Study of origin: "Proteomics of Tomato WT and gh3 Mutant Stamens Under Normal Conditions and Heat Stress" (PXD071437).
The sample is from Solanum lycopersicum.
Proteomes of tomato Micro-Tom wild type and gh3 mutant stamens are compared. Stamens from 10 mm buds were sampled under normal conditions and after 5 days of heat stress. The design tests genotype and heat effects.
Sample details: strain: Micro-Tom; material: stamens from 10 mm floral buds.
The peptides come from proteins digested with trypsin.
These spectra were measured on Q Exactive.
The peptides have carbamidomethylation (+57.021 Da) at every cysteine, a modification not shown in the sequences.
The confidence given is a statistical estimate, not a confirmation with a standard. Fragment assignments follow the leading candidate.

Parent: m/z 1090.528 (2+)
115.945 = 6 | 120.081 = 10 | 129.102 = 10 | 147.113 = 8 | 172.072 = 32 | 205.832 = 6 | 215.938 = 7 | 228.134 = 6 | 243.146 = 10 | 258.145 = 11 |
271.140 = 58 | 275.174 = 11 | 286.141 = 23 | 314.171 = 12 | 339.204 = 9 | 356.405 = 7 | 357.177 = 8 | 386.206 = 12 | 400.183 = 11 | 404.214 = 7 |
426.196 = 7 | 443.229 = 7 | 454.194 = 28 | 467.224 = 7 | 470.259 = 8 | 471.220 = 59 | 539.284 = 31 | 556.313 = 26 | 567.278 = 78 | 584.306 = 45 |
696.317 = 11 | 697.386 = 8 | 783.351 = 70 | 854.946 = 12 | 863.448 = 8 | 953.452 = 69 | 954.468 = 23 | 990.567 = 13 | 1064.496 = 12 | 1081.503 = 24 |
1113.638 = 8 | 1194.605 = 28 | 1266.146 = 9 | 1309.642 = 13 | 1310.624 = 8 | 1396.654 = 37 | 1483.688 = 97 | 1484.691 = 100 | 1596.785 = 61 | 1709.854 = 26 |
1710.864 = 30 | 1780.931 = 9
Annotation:
147.113: y1
275.174: y2
404.214: y3
567.278: y4
696.317: y5
783.351: y6
953.452: y8
1081.503: y9
1194.605: y10
1309.642: y11
1396.654: y12
1483.688: y13
1596.785: y14
1709.854: y15
1780.931: y16
172.072: b2
271.140: b3
400.183: b4
471.220: b5
584.306: b6
697.386: b7
129.102: y1-H2O
258.145: y2-NH3
386.206: y3-H2O
1064.496: y9-NH3
454.194: b5-NH3
243.146: a3
443.229: a5
556.313: a6
286.141: internal GVE
314.171: internal EAL
357.177: internal DLQ
1484.691: y13 13C
1710.864: y15 13C
Proposed peptide: NGVEALISSDLQGLSEYEQK (confidence 0.90)
Chemical formula: C93H150N24O36
Matched intensity: 85%
Cleavages seen: 17 of 19
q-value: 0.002
Taxon: Solanum lycopersicum
Neutral mass: 2179.041 Da
Residues whose order the peaks leave open: N1-G2, G13-L14